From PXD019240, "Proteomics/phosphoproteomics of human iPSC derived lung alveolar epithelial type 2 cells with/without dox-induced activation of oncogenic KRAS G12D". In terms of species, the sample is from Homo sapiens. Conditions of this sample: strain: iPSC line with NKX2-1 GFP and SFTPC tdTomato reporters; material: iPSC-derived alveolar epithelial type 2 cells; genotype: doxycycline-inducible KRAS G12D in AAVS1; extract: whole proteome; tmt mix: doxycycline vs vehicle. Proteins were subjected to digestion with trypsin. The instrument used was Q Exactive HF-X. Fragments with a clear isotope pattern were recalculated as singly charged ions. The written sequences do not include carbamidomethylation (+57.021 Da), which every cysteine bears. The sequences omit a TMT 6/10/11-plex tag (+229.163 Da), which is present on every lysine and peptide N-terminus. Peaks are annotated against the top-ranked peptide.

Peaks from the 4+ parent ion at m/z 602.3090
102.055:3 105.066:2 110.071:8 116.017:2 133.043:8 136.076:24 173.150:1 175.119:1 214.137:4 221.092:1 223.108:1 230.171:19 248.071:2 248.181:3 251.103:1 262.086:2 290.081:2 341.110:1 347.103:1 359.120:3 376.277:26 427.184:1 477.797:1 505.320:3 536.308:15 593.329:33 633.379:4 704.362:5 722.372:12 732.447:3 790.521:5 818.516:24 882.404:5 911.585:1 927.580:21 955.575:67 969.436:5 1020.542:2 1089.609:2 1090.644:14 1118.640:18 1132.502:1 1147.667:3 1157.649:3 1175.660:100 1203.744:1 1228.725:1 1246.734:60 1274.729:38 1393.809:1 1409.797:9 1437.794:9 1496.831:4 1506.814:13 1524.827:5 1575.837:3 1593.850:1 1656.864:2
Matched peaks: y(1) +K = 376.277, y(2) +C = 536.308, y(3) +G = 593.329, y(4) +E = 722.372, y(5) +C = 882.404, y(6) +S = 969.436, y(7) +Y = 1132.502, b(4) = 818.516, b(5) +H = 955.575, b(6) +Y = 1118.640, b(7) +G = 1175.660, b(8) +V = 1274.729, b(9) +Y = 1437.794, b(10) +S = 1524.827, y(4)-H2O = 704.362, b(7)-H2O = 1157.649, b(10)-H2O = 1506.814, a(4) = 790.521, a(5) = 927.580, a(6) = 1090.644, a(7) = 1147.667, a(8) = 1246.734, a(9) = 1409.797, a(10) = 1496.831, internal-YG = 221.092, internal-YS-CO = 223.108, internal-SC = 248.071, internal-YS = 251.103, internal-CE-CO = 262.086, internal-CE = 290.081, internal-CEG = 347.103, imm. E = 102.055, imm. H = 110.071, imm. C(cam) = 133.043, imm. Y = 136.076, tag ion = 230.171
Potential peptides:
* SSGKHYGVYSCEGCK | secure, 99%
Modifications: only the fixed ones
Molecular formula: C95[13C]12H167N24[15N]3O31S2
Precursor error: -0.3 ppm
Cleavages seen: 11 of 14